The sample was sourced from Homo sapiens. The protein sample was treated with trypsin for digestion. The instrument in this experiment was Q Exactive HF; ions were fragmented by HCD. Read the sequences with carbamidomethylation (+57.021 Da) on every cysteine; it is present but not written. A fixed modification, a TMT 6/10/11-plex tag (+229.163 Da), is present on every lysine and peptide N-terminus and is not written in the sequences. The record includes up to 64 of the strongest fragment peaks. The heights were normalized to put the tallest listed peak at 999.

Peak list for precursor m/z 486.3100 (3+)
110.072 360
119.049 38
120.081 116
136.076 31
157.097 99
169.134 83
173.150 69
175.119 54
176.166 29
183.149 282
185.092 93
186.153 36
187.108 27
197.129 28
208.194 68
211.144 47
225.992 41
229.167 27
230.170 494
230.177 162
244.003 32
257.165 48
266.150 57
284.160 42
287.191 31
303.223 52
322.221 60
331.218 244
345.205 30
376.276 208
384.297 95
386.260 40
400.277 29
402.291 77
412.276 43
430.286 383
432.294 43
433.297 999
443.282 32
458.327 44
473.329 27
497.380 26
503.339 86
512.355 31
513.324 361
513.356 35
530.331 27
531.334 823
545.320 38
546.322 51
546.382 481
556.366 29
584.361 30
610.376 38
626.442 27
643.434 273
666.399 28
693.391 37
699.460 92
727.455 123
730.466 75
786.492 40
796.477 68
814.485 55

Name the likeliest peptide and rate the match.
TVTPVSPLGK
Conf.: 99%

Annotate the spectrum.
* 157.097 = int. SP-CO
* 169.134 = int. PV-CO
* 183.149 = int. PL-CO
* 185.092 = int. SP
* 187.108 = int. VS
* 197.129 = int. PV
* 211.144 = int. PL
* 230.170 = intact tag
* 266.150 = int. PVS-H2O
* 284.160 = int. PVS
* 303.223 = a1+
* 322.221 = y4++
* 331.218 = b1+
* 376.276 = y1+
* 402.291 = a2+
* 412.276 = b2-H2O+
* 430.286 = b2+
* 433.297 = y2+
* 503.339 = a3+
* 513.324 = b3-H2O+
* 531.334 = b3+
* 546.382 = y3+
* 610.376 = b4-H2O+
* 643.434 = y4+
* 699.460 = a5+
* 727.455 = b5+
* 730.466 = y5+
* 786.492 = a6+
* 796.477 = b6-H2O+
* 814.485 = b6+